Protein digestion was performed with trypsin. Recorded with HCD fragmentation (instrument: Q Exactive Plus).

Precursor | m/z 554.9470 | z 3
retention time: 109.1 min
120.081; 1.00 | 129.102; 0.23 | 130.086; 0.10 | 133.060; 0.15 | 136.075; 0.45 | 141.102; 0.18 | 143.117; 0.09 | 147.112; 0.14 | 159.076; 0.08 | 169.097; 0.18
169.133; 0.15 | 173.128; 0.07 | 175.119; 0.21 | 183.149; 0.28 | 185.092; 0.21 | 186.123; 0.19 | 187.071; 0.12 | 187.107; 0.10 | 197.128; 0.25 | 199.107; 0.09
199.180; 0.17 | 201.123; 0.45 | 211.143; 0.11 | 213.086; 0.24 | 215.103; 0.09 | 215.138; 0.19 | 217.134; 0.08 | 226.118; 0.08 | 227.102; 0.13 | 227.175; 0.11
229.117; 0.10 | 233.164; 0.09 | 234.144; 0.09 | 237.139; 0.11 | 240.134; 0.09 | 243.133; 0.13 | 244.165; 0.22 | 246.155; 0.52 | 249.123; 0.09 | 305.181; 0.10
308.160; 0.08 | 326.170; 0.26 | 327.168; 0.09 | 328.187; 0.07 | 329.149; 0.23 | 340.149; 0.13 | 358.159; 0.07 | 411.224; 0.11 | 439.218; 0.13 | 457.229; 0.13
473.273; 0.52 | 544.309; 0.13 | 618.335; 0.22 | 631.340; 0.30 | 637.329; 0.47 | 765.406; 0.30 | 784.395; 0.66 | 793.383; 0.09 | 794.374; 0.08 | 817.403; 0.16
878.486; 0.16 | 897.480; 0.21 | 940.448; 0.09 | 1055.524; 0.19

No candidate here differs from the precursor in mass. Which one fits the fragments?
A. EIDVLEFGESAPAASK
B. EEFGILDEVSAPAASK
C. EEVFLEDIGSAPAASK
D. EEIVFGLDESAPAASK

Choice A (EIDVLEFGESAPAASK).

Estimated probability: 0.99
Labelled peaks:
m/z 147.11: y1
m/z 234.14: y2
m/z 305.18: y3
m/z 473.27: y5
m/z 237.14: y5^2
m/z 544.31: y6
m/z 631.34: y7
m/z 817.40: y9
m/z 243.13: b2
m/z 358.16: b3
m/z 457.23: b4
m/z 129.10: y1-18
m/z 130.09: y1-17
m/z 340.15: b3-18
m/z 439.22: b4-18
m/z 215.14: a2
m/z 240.13: APA internal
m/z 327.17: SAPA internal
m/z 328.19: IDV internal
m/z 120.08: immonium F